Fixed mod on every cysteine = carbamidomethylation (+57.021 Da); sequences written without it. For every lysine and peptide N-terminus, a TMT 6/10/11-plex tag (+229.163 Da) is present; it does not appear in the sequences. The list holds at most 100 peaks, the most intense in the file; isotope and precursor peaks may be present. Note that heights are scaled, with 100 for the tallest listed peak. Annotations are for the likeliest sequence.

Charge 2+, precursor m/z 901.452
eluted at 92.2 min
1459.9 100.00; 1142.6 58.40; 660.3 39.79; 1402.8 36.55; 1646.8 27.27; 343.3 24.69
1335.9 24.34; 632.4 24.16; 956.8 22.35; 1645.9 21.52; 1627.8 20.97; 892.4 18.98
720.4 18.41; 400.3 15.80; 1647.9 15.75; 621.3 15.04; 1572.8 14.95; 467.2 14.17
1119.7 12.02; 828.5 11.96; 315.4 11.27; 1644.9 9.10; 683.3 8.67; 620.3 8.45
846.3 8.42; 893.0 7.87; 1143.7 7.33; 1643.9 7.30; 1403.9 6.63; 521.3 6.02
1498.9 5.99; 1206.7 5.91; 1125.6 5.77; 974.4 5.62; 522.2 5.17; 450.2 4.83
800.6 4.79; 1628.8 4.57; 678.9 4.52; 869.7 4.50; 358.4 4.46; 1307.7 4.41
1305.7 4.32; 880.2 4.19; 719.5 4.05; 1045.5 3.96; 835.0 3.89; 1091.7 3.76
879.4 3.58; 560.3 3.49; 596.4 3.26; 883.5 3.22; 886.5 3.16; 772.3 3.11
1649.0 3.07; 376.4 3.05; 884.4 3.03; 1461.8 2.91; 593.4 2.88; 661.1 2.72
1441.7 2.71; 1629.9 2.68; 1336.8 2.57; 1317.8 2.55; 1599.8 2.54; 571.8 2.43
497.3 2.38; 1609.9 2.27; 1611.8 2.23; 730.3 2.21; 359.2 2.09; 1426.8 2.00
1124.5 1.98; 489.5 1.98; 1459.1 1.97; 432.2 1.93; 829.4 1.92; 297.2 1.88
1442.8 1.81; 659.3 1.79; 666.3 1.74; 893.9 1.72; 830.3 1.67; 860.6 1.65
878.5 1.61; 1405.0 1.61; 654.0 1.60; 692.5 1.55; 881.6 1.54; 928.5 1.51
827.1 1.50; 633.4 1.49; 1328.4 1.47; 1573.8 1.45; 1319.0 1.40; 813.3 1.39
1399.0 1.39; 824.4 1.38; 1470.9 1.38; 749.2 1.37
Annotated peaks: 315.4 a1, 343.3 b1, 400.3 b2, 450.2 y3-NH3, 467.2 y3, 497.3 b3, 571.8 y9^2+, 596.4 y4, 632.4 a4, 660.3 b4, 661.1 b4 iso1, 683.3 y5, 800.6 a6, 828.5 b6, 846.3 y6, 892.4 parent-H2O^2+, 956.8 b7, 974.4 y7, 1045.5 y8, 1091.7 a8, 1119.7 b8, 1125.6 y9-NH3, 1142.6 y9, 1143.7 y9 iso1, 1206.7 b9, 1305.7 y10, 1307.7 a10, 1317.8 b10-H2O, 1319.0 b10-H2O iso1, 1335.9 b10, 1336.8 b10 iso1, 1402.8 y11, 1403.9 y11 iso1, 1441.7 y12-H2O, 1459.9 y12, 1498.9 b11, 1599.8 a12, 1609.9 b12-H2O, 1627.8 b12, 1628.8 b12 iso1
Proposed peptide: LGPYPAQYSEYER [99%]
Modifications: only the fixed ones; Elemental formula: C80[13C]4H121N18[15N]O25; Theoretical neutral mass: 1800.8886 Da; Share of listed intensity explained: 67%; Cleavages seen: 12 of 12; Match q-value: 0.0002; Source protein: Histidinol-phosphate aminotransferase (PAPYR_5272, A0ABQ8UK18); Taxon: Paratrimastix pyriformis; Precursor neutral mass: 1800.889 Da

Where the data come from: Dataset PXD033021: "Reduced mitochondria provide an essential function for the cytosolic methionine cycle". Source species: Paratrimastix pyriformis. Sample details: material: cells; tmt channels: differential centrifugation subcellular fractions (LOPIT). Proteolytic enzyme: trypsin. Fragmentation: CID; instrument: Orbitrap Fusion. Expect fragment mass errors of up to 0.5 m/z.